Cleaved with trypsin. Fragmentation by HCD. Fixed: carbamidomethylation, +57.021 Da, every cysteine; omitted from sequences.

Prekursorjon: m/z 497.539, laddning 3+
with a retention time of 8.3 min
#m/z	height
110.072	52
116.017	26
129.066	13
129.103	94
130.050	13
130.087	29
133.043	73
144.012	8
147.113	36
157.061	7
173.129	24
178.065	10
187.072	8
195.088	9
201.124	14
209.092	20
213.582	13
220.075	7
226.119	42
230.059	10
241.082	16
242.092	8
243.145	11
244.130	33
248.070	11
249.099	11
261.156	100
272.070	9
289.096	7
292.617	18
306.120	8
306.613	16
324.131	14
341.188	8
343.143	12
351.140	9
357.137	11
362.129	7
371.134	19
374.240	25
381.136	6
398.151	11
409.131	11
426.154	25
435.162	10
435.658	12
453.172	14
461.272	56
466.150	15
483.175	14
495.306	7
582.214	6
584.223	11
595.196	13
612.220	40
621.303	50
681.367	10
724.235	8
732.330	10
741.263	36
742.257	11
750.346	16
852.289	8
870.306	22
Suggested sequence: CQHGEEECSINK
Match confidence: confident
Modified residues: only the fixed ones | Formula: C57H91N19O24S2 | Monoisotopic mass: 1489.5926 Da | Explained intensity: 78% | Cleavages seen: 10 of 11 | Measured neutral mass: 1489.595 Da | Residues whose order the peaks leave open: C1-Q2
Peak assignments:
261.156  y2
129.103  y1-H2O
133.043  a1
461.272  y4
110.072  imm H
621.303  y5
612.220  b5
147.113  y1
741.263  b6
244.130  y2-NH3
130.087  y1-NH3
374.240  y3
426.154  b3
173.129  int(SI-CO)
870.306  b7
371.134  b6++
750.346  y6
306.613  b5++
466.150  b4-NH3
201.124  int(SI)
483.175  b4
324.131  int(HGE)
453.172  int(HGEE)
595.196  b5-NH3
213.582  b3++
435.658  b7++
584.223  a5
243.145  y2-H2O
409.131  b3-NH3
248.070  int(CS)
230.059  int(CS-H2O)
732.330  y6-H2O
195.088  int(HG)
272.070  b2-NH3
724.235  b6-NH3
187.072  int(GE)
852.289  b7-H2O
306.120  int(HGE-H2O)
242.092  b4++
362.129  b6-H2O++
220.075  int(CS-CO)
289.096  b2